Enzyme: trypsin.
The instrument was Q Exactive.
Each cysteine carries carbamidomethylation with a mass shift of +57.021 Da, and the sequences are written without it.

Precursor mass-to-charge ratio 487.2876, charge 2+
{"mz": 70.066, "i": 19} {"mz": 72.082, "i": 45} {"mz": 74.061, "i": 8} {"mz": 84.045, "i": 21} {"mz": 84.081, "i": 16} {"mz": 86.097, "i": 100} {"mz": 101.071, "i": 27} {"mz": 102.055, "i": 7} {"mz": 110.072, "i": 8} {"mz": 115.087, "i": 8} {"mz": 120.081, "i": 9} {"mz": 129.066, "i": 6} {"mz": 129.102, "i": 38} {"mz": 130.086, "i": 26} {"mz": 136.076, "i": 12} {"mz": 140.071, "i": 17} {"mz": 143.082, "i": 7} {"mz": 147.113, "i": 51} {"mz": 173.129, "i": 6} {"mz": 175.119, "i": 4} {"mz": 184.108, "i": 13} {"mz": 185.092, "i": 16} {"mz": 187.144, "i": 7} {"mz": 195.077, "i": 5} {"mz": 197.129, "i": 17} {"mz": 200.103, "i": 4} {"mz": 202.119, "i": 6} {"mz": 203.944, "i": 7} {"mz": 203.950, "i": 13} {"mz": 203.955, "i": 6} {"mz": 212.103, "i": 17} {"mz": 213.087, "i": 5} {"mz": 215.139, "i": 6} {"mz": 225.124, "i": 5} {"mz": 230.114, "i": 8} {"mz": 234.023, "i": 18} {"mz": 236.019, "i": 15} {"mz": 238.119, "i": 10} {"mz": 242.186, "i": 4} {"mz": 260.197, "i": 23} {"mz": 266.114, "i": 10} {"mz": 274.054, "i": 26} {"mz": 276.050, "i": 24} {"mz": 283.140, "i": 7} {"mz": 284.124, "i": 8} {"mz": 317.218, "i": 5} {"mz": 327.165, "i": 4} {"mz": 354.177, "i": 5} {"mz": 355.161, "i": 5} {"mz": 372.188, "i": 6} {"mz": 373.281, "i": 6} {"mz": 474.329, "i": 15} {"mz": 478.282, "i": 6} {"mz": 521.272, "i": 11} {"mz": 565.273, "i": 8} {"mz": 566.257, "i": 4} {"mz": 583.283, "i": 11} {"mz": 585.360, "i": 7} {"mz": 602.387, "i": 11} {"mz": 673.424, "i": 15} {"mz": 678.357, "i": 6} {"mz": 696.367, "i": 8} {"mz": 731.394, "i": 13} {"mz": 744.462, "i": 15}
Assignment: QTAAQTILK, confident
Mods: none
Chemical formula: C42H76N12O14
Error: +0.3 ppm
Intensity explained: 60%
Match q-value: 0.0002
Measured neutral mass: 972.561 Da
Residues the ladder does not order: Q1-T2
Assignments:
T immonium	74.061
Q-NH3 immonium	84.045
K-NH3 immonium	84.081
L/I immonium	86.097
a1	101.071
internal AA-CO	115.087
y1-H2O	129.102
y1-NH3	130.086
internal AA	143.082
y1	147.113
internal TI-CO	187.144
internal TI-H2O	197.129
internal AQ	200.103
a2	202.119
b2-H2O	212.103
b2-NH3	213.087
internal TI	215.139
b2	230.114
y2-H2O	242.186
y2	260.197
b3-H2O	283.140
b3-NH3	284.124
b4-H2O	354.177
b4-NH3	355.161
b4	372.188
y3	373.281
y4	474.329
parent-H2O^2	478.282
b6-H2O	583.283
y5-NH3	585.360
y5	602.387
y6	673.424
b7-H2O	696.367
y7	744.462